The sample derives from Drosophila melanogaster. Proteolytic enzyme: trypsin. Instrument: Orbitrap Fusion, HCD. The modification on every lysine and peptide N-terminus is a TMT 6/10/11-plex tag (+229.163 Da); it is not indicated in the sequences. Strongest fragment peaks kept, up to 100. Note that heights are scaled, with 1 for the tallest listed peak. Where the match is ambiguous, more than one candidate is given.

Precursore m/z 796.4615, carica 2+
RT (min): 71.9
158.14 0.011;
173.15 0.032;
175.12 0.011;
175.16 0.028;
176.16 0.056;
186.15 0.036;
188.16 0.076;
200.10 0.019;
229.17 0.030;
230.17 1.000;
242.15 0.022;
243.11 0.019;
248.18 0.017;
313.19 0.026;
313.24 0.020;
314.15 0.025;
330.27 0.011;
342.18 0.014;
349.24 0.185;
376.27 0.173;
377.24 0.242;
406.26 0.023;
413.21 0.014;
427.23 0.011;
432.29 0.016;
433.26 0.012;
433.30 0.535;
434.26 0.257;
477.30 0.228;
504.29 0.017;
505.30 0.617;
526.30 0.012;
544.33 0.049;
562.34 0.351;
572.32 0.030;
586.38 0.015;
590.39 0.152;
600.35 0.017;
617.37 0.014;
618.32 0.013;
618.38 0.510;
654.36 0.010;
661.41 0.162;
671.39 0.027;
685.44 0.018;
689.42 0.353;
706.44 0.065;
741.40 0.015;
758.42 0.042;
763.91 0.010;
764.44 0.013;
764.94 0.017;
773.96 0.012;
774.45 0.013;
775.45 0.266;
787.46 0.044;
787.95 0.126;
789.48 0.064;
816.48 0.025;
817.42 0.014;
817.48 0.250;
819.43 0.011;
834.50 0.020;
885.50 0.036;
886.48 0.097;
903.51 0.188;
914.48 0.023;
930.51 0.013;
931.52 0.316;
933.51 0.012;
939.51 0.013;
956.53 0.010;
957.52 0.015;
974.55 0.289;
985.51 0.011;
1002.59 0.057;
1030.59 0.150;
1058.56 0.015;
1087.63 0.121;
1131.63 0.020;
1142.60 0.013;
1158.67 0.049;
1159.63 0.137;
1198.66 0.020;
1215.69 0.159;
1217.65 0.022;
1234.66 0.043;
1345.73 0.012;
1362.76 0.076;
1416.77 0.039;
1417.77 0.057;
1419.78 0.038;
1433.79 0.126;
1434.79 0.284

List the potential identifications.
FGALAQNVEGK, 99%

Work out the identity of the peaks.
- int AQ, 200.10
- intact tag, 230.17
- int GAL, 242.15
- int QN, 243.11
- int LAQ, 313.19
- int AQN, 314.15
- int QNV, 342.18
- a1, 349.24
- y1, 376.27
- b1, 377.24
- a2, 406.26
- int AQNV, 413.21
- int LAQN, 427.23
- y2, 433.30
- b2, 434.26
- a3, 477.30
- b3, 505.30
- y3-18, 544.33
- y3, 562.34
- a4, 590.39
- b4, 618.38
- y4, 661.41
- b5, 689.42
- y5-17, 758.42
- y5, 775.45
- p-18^2, 787.46
- p-17^2, 787.95
- a6, 789.48
- b6, 817.48
- y6-18, 885.50
- y6-17, 886.48
- y6, 903.51
- b7-17, 914.48
- b7, 931.52
- y7-18, 956.53
- y7-17, 957.52
- y7, 974.55
- a8, 1002.59
- b8, 1030.59
- y8, 1087.63
- a9, 1131.63
- b9-17, 1142.60
- y9, 1158.67
- b9, 1159.63
- y10, 1215.69

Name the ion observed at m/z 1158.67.
For m/z 1158.67, the assignment is y9: the last 9 residues (ALAQNVEGK), charge 1+.

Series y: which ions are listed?
y1, y2, y3, y4, y5, y6, y7, y8, y9 and y10.